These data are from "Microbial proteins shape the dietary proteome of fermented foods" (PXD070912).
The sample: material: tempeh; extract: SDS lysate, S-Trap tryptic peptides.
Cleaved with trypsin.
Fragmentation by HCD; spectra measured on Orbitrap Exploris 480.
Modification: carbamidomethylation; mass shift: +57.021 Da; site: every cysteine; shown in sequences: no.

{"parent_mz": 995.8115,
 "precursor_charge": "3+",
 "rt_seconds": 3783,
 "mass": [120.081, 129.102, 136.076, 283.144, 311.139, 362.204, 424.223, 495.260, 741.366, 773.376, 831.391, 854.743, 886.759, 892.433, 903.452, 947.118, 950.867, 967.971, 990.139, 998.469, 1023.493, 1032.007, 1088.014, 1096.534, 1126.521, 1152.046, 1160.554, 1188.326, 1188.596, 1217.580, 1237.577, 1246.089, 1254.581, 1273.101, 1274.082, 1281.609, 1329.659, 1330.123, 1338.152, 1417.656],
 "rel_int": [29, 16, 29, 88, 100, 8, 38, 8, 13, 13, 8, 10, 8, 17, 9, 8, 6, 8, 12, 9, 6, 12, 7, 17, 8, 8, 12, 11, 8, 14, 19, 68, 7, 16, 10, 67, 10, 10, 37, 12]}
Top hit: FYLAGNQEQEFLKYQQEQGGHQSQK, probability 0.99
PTMs: none; Chemical formula: C132H193N37O43; Calculated monoisotopic mass: 2984.4053 Da; Precursor error: +2.5 ppm; Cleavages seen: 16 of 24; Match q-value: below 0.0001; Precursor neutral mass: 2984.413 Da; Order not shown by the fragments: F1-Y2, F11-L12, E17-Q18, G19-Q22, S23-K25
Interpreted peaks: 120.081 (imm. F), 129.102 (y1-H2O), 136.076 (imm. Y), 283.144 (a2), 311.139 (b2), 362.204 (y3), 424.223 (b3), 495.260 (b4), 741.366 (y7), 773.376 (y13^2+), 854.743 (y22^3+), 892.433 (y23^3+), 903.452 (y15^2+), 967.971 (y16^2+), 990.139 (parent-NH3^3+), 998.469 (y9), 1023.493 (y17-NH3^2+), 1032.007 (y17^2+), 1088.014 (y18-NH3^2+), 1096.534 (y18^2+), 1126.521 (y10), 1152.046 (y19-NH3^2+), 1160.554 (y19^2+), 1217.580 (y20^2+), 1237.577 (y11-NH3), 1246.089 (y21^2+), 1254.581 (y11), 1273.101 (y22-NH3^2+), 1281.609 (y22^2+), 1338.152 (y23^2+), 1417.656 (y12)